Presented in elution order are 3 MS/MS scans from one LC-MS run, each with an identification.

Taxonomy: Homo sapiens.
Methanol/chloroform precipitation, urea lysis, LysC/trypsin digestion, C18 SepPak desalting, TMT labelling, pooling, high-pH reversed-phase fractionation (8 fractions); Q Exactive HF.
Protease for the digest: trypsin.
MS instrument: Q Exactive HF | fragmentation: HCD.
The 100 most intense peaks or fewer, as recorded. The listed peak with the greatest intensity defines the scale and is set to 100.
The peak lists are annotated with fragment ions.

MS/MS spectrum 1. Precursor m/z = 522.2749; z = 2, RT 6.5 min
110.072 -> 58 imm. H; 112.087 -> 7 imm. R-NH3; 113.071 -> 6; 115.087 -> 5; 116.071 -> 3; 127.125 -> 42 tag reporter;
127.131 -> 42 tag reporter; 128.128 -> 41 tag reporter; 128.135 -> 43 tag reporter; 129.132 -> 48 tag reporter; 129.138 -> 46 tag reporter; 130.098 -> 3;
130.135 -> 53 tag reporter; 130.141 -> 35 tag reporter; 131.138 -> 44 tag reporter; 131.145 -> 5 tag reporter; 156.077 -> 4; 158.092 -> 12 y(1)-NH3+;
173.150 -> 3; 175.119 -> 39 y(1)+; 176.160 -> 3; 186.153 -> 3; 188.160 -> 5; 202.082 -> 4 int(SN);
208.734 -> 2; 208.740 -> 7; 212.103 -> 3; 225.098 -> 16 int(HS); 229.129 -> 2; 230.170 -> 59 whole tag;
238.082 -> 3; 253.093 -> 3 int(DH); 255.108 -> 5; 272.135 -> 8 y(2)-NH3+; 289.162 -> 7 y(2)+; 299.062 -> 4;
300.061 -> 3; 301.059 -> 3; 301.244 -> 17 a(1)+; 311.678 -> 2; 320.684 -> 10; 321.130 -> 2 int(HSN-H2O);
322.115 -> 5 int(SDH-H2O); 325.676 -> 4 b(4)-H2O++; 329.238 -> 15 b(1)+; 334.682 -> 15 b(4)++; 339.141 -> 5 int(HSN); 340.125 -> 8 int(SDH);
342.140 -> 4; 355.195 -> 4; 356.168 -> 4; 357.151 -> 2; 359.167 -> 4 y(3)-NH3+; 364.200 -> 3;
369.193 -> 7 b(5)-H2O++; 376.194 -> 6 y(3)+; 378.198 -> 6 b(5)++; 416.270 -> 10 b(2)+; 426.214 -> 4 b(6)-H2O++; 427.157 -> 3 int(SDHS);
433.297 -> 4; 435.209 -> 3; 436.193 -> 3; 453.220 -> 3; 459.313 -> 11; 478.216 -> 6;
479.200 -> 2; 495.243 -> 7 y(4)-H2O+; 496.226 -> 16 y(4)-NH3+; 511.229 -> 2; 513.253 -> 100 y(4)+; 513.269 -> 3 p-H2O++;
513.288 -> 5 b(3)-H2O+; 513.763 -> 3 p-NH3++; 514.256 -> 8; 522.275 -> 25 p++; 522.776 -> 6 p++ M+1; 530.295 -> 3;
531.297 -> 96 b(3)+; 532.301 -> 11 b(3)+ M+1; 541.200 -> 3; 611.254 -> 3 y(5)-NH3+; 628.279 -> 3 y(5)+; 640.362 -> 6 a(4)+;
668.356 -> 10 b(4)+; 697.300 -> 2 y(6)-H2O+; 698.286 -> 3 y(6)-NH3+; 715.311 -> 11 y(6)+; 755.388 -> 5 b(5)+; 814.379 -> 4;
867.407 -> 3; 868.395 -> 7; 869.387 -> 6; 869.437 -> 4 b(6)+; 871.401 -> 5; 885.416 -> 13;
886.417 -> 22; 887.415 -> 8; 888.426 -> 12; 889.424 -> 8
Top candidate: [TMT6plex]-VSDHSNR
Chance of being right: 99%
Calculated monoisotopic mass: 1042.5359 Da
Mass error: -0.6 ppm
Bond coverage: 6 of 6

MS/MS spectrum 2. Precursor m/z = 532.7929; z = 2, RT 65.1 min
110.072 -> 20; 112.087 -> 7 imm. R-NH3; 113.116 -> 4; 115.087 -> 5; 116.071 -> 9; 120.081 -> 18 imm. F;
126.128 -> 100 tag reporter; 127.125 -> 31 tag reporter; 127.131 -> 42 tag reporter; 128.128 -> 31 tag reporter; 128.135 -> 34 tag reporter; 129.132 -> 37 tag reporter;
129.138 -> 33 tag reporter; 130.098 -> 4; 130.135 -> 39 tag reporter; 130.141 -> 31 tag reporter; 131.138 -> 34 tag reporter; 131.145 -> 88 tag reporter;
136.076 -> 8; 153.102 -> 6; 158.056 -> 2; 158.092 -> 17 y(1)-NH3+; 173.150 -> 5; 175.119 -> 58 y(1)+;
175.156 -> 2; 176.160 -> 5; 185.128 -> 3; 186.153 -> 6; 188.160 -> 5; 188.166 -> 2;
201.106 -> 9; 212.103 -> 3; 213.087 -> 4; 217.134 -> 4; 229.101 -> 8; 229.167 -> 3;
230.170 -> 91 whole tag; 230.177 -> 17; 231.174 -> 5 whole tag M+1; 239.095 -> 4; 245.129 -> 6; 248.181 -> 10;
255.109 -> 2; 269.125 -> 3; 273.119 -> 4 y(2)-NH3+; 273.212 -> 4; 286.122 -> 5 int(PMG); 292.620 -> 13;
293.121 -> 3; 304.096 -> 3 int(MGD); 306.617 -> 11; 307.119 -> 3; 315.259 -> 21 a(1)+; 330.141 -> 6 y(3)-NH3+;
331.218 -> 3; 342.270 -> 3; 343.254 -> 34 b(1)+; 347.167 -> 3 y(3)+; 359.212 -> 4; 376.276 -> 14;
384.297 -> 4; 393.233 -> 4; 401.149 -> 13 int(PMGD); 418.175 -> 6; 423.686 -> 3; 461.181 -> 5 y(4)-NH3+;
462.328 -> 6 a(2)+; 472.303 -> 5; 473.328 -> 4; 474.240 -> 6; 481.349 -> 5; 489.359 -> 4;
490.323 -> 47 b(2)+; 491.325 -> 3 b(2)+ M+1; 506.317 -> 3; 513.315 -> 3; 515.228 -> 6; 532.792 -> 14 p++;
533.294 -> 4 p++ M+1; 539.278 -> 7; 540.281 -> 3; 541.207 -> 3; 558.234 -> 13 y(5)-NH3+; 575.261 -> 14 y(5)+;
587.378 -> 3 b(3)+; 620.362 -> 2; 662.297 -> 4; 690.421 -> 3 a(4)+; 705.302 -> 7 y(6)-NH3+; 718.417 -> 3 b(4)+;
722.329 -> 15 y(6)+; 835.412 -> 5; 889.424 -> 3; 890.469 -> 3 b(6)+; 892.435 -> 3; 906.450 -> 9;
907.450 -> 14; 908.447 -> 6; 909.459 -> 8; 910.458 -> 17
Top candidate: [TMT6plex]-IFPMGDR
Chance of being right: 99%
Calculated monoisotopic mass: 1063.5687 Da
Mass error: +2.4 ppm
Bond coverage: 5 of 6

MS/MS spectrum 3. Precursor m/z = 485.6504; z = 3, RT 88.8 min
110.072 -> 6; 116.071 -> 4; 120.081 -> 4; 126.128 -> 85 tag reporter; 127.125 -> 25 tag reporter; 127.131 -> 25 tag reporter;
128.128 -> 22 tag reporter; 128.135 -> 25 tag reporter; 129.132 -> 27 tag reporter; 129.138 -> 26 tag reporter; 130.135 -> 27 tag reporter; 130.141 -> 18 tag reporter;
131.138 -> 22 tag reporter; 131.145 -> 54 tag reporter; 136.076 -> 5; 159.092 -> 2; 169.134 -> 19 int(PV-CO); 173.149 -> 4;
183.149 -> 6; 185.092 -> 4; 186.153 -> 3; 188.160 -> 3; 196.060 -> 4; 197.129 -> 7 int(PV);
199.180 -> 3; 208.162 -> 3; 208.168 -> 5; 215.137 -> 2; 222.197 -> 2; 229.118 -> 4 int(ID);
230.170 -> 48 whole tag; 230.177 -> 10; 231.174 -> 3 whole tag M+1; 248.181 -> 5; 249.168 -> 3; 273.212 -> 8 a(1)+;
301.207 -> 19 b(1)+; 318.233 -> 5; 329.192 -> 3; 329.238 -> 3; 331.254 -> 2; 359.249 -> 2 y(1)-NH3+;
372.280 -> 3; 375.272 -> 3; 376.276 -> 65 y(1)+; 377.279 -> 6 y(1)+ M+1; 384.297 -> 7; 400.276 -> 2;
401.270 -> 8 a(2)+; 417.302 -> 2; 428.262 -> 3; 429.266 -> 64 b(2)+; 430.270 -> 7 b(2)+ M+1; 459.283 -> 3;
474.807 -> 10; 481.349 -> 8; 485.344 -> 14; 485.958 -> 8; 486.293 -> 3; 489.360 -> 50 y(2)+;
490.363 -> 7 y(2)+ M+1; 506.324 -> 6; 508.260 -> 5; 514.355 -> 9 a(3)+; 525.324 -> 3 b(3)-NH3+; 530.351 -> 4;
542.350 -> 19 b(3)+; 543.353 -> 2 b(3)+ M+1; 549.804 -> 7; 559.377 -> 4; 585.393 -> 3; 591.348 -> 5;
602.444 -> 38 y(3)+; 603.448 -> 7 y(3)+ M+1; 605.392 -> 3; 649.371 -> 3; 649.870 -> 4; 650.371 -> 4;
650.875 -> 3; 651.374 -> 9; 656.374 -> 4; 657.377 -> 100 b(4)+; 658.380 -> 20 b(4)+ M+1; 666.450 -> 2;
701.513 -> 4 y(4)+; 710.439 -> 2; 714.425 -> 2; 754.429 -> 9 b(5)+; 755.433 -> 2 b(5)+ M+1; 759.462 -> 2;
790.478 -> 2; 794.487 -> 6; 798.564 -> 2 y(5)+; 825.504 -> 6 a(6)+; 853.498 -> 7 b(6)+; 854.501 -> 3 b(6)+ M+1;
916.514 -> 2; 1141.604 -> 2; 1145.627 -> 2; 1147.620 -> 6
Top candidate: [TMT6plex]-AQIDPVLLK[TMT6plex]
Chance of being right: 99%
Calculated monoisotopic mass: 1453.9274 Da
Mass error: +1.4 ppm
Bond coverage: 8 of 8